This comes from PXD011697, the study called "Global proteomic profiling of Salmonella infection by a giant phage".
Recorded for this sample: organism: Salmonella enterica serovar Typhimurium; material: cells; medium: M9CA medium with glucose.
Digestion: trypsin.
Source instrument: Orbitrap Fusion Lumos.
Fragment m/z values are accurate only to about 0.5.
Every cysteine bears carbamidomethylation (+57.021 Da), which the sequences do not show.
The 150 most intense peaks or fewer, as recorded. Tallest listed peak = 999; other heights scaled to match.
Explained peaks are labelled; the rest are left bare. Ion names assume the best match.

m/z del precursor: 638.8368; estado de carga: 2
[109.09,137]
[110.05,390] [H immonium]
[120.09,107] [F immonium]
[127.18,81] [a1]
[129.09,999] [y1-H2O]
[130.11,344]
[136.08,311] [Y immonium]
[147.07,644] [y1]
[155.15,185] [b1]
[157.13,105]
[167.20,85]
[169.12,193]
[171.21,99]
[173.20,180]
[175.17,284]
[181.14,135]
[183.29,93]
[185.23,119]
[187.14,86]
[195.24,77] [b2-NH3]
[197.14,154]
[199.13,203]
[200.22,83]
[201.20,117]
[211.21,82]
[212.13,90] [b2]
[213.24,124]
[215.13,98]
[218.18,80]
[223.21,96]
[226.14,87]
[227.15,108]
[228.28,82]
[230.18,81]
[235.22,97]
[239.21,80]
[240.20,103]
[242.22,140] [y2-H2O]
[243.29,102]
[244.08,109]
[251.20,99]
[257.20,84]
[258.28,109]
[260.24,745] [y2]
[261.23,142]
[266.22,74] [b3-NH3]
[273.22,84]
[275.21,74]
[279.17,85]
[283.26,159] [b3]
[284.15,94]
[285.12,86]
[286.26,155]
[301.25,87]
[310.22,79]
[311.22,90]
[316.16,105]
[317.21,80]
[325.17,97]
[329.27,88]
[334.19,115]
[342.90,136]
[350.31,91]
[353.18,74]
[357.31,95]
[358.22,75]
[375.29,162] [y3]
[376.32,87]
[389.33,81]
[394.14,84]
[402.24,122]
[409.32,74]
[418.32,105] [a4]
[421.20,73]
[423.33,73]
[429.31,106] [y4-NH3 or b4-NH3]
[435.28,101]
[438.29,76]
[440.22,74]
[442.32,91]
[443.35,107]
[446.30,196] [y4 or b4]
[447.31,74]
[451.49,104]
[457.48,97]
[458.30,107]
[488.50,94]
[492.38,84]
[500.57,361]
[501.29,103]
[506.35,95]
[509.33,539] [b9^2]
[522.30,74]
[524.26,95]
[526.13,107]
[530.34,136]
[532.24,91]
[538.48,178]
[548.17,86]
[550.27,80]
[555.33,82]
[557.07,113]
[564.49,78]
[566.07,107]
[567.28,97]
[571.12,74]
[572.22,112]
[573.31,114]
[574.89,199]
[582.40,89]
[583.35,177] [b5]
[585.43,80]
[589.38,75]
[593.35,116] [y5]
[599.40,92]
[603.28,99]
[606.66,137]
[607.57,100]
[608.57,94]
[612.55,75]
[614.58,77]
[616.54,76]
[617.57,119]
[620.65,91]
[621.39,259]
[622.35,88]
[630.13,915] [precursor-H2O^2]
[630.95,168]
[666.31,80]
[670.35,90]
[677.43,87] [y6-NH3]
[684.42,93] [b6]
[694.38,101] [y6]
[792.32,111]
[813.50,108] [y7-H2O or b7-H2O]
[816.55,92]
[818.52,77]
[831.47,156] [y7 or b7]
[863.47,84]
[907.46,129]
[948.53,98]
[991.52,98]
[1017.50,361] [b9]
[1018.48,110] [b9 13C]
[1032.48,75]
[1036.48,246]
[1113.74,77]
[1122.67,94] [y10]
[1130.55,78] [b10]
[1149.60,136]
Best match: (+26.02)-KGAYHTFADLK
Reliability: weak